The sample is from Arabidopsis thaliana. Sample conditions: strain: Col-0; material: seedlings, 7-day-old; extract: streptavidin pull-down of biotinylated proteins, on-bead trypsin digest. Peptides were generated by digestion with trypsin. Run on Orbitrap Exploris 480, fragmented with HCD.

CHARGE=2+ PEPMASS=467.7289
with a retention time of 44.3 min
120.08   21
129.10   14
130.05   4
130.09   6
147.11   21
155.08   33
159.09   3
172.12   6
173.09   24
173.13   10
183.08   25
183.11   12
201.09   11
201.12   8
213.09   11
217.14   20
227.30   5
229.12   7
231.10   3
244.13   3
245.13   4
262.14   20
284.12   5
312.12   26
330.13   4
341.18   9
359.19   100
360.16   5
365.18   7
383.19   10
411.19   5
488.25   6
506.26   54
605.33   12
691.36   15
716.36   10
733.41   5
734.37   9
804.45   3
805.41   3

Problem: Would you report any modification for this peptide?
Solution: Yes: deamidation on Q1.

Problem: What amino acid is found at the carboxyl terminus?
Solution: Residue: lysine (K).

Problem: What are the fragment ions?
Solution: y3 at 359.19 | y4 at 506.26 | b3-18 at 312.12 | b2-18 at 183.08 | a2 at 173.09 | y1 at 147.11 | immonium F at 120.08 | y2 at 262.14 | y1-18 at 129.10 | y5 at 605.33 | internal-PD at 213.09 | b2 at 201.09 | y6-18 at 716.36 | y6 at 734.37 | y3-18 at 341.18 | internal-EV-28 at 201.12 | internal-EV at 229.12 | y4-18 at 488.25 | y1-17 at 130.09 | internal-FPD at 360.16 | b4-18 at 411.19 | internal-FP at 245.13 | b3 at 330.13 | y7 at 805.41 | y2-18 at 244.13

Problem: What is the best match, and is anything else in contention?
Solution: Q[Deamidated]AEVFPDK
How sure: 99%